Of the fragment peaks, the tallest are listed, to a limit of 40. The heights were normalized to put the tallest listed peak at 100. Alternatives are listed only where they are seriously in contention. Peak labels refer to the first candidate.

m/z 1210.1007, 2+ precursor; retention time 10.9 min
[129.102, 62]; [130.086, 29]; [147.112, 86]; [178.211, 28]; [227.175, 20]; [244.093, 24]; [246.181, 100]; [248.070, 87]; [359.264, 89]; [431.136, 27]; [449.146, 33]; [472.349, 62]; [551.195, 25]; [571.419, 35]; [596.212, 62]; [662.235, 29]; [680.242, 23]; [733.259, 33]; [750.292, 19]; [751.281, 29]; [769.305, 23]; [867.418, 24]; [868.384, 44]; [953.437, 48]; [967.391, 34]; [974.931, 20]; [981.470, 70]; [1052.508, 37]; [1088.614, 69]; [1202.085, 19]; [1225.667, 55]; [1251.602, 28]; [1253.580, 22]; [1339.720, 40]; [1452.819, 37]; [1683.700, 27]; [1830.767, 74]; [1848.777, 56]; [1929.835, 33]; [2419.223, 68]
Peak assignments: 147.112 -> y1 +K, 246.181 -> y2 +V, 359.264 -> y3 +L, 472.349 -> y4 +L, 571.419 -> y5 +V, 1088.614 -> y10, 1225.667 -> y11 +H, 1339.720 -> y12 +N, 248.070 -> b2 +SC(cam), 449.146 -> b4 +SN, 596.212 -> b5 +F, 967.391 -> b9, 1848.777 -> b17, 129.102 -> y1-H2O, 130.086 -> y1-NH3, 431.136 -> b4-H2O, 750.292 -> b7-H2O, 1830.767 -> b17-H2O, 1929.835 -> b18-H2O, 227.175 -> int. LL
Shortlist:
  SC(cam)SNFTAQALNHGTETEVLLVK: very strong, 99%
Mods: carbamidomethylation on C2
Elemental formula: C103H167N29O36S
Calculated mass: 2418.1849 Da
Intensity explained: 62%
Bond coverage: 12 of 21
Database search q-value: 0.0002
Measured neutral mass: 2418.187 Da

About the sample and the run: Recorded for this sample: material: cells. Enzyme: trypsin. MS used: Orbitrap Fusion Lumos.